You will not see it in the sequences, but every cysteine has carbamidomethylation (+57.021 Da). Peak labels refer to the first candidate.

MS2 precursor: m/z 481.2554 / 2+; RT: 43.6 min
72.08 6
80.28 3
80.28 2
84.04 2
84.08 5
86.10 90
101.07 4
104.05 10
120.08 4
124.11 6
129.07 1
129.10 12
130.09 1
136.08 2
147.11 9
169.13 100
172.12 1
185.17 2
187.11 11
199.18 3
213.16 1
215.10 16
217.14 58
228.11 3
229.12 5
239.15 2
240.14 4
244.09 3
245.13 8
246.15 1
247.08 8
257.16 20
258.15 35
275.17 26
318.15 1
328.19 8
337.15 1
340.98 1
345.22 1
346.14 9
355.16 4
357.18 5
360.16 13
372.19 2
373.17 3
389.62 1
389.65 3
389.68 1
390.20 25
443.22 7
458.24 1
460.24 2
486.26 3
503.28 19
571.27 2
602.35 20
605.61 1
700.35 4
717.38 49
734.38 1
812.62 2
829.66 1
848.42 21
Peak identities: 147.11 -> y1 +K, 275.17 -> y2 +Q, 390.20 -> y3 +D, 503.28 -> y4 +L, 602.35 -> y5 +V, 717.38 -> y6 +D, 848.42 -> y7 +M, 245.13 -> b2 +LM, 360.16 -> b3 +D, 129.10 -> y1-18, 130.09 -> y1-17, 257.16 -> y2-18, 258.15 -> y2-17, 372.19 -> y3-18, 373.17 -> y3-17, 486.26 -> y4-17, 700.35 -> y6-17, 217.14 -> a2, 185.17 -> internal VL-28, 187.11 -> internal DV-28, 213.16 -> internal VL, 215.10 -> internal DV, 229.12 -> internal LD, 244.09 -> internal DQ, 247.08 -> internal MD, 328.19 -> internal DVL, 346.14 -> internal MDV, 357.18 -> internal LDQ, 443.22 -> internal DVLD, 72.08 -> Imm-V, 84.04 -> Imm-Q-17, 84.08 -> Imm-K-17, 86.10 -> Imm-L/I, 101.07 -> Imm-Q, 104.05 -> Imm-M
Proposed peptide: LMDVLDQK
Match probability: 99%
Elemental formula: C41H72N10O14S
Monoisotopic mass: 960.4950 Da
Matched intensity: 77%
Cleavages seen: 7 of 7
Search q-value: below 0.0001
Source protein: HPF/RaiA family ribosome-associated protein (FUT82_00310, A0A0B7H088)
Protein positions: 76-83
Observed mass: 960.496 Da

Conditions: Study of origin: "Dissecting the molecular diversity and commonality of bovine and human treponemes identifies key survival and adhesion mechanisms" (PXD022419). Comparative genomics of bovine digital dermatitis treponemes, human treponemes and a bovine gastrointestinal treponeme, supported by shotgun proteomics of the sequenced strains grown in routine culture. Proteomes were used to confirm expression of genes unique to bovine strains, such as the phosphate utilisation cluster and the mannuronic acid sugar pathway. Recorded for this sample: organism: Treponema phagedenis; material: cell pellet. The digest was prepared with trypsin. Instrument: Q Exactive.